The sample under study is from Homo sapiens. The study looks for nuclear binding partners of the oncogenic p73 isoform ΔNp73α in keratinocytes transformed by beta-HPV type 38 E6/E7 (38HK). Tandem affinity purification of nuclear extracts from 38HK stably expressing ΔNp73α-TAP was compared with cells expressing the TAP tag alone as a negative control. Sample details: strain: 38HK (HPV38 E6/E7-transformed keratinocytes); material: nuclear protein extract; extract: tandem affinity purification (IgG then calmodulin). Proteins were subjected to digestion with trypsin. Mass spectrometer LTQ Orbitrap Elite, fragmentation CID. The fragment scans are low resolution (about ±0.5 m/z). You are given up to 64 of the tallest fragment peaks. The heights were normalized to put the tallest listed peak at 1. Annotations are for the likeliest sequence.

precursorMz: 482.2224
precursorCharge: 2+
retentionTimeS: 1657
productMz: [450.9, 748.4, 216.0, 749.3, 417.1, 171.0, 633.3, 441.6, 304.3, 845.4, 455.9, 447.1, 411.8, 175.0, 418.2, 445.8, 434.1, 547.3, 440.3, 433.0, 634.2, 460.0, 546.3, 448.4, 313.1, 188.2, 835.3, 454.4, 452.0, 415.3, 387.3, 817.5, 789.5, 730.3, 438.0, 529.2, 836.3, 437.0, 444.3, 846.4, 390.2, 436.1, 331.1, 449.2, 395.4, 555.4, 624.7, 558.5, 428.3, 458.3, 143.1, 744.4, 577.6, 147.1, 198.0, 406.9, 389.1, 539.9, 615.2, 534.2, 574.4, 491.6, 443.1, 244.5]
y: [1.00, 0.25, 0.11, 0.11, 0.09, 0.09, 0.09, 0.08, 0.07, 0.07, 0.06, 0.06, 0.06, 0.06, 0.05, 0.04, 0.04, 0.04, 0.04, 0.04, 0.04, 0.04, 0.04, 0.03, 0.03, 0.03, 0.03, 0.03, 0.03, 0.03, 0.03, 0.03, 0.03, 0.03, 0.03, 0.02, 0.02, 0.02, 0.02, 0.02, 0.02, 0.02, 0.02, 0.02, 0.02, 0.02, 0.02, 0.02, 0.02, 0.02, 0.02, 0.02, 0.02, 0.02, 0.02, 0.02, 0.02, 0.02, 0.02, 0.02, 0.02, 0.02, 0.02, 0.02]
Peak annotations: 175.0 (y1); 188.2 (a2); 216.0 (b2); 304.3 (y2); 313.1 (b3-H2O); 331.1 (b3); 417.1 (y3); 546.3 (y4); 547.3 (b5); 633.3 (y5); 634.2 (y5 isotope); 730.3 (y6-H2O); 748.4 (y6); 749.3 (y6 isotope); 789.5 (b7); 817.5 (y7-H2O); 835.3 (y7)
Top candidate: (cam)-ASDSELER (prob. 70%) / something else (prob. 30%)